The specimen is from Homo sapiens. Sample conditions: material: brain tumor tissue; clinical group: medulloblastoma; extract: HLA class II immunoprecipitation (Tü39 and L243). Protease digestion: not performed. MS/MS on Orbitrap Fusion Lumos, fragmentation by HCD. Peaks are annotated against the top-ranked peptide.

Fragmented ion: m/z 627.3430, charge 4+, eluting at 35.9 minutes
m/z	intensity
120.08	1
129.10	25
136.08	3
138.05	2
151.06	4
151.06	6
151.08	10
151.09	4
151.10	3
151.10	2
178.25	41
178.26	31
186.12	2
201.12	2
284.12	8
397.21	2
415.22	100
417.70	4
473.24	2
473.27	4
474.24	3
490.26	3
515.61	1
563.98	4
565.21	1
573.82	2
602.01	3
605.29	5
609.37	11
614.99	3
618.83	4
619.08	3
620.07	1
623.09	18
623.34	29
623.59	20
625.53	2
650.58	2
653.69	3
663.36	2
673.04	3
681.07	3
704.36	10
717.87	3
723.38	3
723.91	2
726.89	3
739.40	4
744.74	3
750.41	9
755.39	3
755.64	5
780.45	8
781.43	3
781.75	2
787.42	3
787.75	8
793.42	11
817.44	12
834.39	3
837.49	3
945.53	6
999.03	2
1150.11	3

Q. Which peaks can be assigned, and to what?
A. 490.26 = y4, 605.29 = y5 +D, 704.36 = y6 +V, 817.44 = y7 +I, 945.53 = y8 +K, 473.27 = y8++, 723.91 = y12++, 780.45 = y13++ +L, 750.41 = y20+++, 793.42 = y21+++ +E, 834.39 = b8, 417.70 = b8++, 474.24 = b9++ +L, 781.43 = b14++, 563.98 = b15+++ +K, 673.04 = b18+++ +IVD, 787.42 = b21+++ +QNT, 129.10 = y1-H2O, 473.24 = y4-NH3, 623.09 = p-NH3++++, 623.34 = p-NH3++++ isotope, 623.59 = p-NH3++++ 2nd isotope, 787.75 = b21+++ isotope

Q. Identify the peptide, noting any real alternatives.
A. KEGGPNNHLLKNMKKIVDQNTK
Reliability: secure, 99%

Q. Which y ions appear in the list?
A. y4, y5, y6, y7, y8, y12, y13, y20 and y21.

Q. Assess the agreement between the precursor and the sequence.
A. Calculated m/z 627.3444 implies an error of -2.3 ppm.

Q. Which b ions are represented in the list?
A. b8, b9, b14, b15, b18 and b21.